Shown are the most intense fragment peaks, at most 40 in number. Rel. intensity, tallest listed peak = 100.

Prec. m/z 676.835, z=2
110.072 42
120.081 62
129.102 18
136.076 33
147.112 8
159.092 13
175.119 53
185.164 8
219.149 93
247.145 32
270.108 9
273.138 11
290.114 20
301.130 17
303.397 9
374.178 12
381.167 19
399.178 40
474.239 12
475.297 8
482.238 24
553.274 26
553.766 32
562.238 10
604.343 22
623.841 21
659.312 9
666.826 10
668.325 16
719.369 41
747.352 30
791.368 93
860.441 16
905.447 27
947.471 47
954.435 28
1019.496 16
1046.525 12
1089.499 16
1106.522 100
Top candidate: FVSNWDEATKR
Match probability: 99%
Modifications: none
Calculated mass: 1351.6521 Da
Protein: Ribosomal L1 domain-containing protein 1 (RSL1D1, O76021)
Location: 267-277
Species: Homo sapiens
Termini: one end was not made by the enzyme
Annotated peaks: 1106.522 [y9] | 219.149 [a2] | 120.081 [F immonium] | 175.119 [y1] | 719.369 [y6] | 553.766 [y9++] | 247.145 [b2] | 905.447 [y7] | 604.343 [y5] | 301.130 [internal-NW] | 1019.496 [y8] | 1089.499 [y9-NH3] | 668.325 [prec-NH3++] | 159.092 [W immonium] | 475.297 [y4]

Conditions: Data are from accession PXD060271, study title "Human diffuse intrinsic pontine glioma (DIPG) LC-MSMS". Sampled organism(s): Homo sapiens. Recorded for this sample: material: cells; extract: anti-Flag immunoprecipitation. For digestion, trypsin was used. Instrument and fragmentation method: Q Exactive HF, HCD.